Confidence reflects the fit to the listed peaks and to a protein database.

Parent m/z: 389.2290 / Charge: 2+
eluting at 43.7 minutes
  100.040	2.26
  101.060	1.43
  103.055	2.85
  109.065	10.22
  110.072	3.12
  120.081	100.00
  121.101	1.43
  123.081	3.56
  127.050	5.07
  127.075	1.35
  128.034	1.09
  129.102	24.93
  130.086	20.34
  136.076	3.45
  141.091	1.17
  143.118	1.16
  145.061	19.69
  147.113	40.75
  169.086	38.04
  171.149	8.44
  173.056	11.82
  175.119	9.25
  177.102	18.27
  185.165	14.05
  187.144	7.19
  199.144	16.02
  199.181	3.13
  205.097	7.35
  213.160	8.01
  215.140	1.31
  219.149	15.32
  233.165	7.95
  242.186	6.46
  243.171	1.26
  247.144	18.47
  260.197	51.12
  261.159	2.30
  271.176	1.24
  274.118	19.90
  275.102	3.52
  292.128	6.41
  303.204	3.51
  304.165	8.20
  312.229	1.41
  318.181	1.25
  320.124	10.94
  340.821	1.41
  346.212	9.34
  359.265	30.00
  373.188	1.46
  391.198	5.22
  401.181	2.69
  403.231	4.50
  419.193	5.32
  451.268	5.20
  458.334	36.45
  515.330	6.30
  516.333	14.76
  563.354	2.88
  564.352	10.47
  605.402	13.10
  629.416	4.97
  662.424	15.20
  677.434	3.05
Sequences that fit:
1. DGFVVLK - 0.65
2. DFGVVLK - 0.10
Two adjacent residues could be the other way round.
Measured neutral mass: 776.443 Da
Annotation, taking the likeliest candidate:
- 120.081: F immonium
- 260.197: y2
- 147.113: y1
- 458.334: y4
- 359.265: y3
- 129.102: y1-18
- 130.086: y1-17
- 145.061: a2
- 247.144: FV internal
- 177.102: GF-28 internal
- 199.144: VV internal
- 219.149: FV-28 internal
- 662.424: y6
- 185.165: VL-28 internal
- 605.402: y5
- 173.056: b2
- 320.124: b3
- 346.212: FVV internal
- 171.149: VV-28 internal
- 304.165: GFV internal
- 213.160: VL internal
- 205.097: GF internal
- 242.186: y2-18
- 292.128: a3
- 419.193: b4
- 391.198: a4
- 403.231: GFVV internal
- 303.204: y5^2
- 401.181: b4-18
- 312.229: VVL internal
- 243.171: y2-17

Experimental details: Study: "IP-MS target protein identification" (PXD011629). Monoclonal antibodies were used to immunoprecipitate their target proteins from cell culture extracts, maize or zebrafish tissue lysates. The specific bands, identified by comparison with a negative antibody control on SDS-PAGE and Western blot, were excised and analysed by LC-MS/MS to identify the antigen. Experimental condition: material: SDS-PAGE gel band of immunoprecipitate; treatment: immunoprecipitation with monoclonal antibody; extract: antibody pull-down, in-gel digest. For digestion, trypsin was used. Ion dissociation was performed by HCD.